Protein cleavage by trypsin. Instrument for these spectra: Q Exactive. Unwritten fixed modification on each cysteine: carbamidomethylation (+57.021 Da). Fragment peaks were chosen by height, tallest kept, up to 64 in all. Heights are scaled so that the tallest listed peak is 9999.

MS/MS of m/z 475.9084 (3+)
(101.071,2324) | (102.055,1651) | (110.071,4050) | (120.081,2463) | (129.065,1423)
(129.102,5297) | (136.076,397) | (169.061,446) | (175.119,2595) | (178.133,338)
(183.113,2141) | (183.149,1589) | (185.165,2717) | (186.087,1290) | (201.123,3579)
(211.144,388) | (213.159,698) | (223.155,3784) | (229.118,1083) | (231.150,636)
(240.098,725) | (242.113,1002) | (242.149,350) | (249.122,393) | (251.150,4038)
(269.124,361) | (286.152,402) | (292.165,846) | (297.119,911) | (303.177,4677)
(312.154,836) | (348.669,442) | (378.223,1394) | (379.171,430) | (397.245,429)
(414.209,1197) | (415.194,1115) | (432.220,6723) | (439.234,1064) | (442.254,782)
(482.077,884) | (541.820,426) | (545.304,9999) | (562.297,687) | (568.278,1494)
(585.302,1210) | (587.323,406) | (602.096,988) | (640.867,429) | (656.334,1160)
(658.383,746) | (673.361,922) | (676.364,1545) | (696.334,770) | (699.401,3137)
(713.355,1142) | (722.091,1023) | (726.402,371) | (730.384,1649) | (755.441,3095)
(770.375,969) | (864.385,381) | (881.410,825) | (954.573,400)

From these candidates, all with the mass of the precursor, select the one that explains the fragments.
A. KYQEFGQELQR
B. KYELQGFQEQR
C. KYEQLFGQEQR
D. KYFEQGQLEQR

D
Match counts for b and y ions: 10 for A, 4 for B, 5 for C and 12 for D.

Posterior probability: 99%
Assignments: 101.071: imm(Q), 102.055: imm(E), 120.081: imm(F), 136.076: imm(Y), 175.119: y1, 286.152: y2-17, 292.165: b2, 303.177: y2, 348.669: b5^2, 414.209: y3-18, 415.194: y3-17, 432.220: y3, 439.234: b3, 545.304: y4, 568.278: b4, 656.334: y5-17, 673.361: y5, 696.334: b5, 713.355: y6-17, 730.384: y6, 864.385: b7-17, 881.410: b7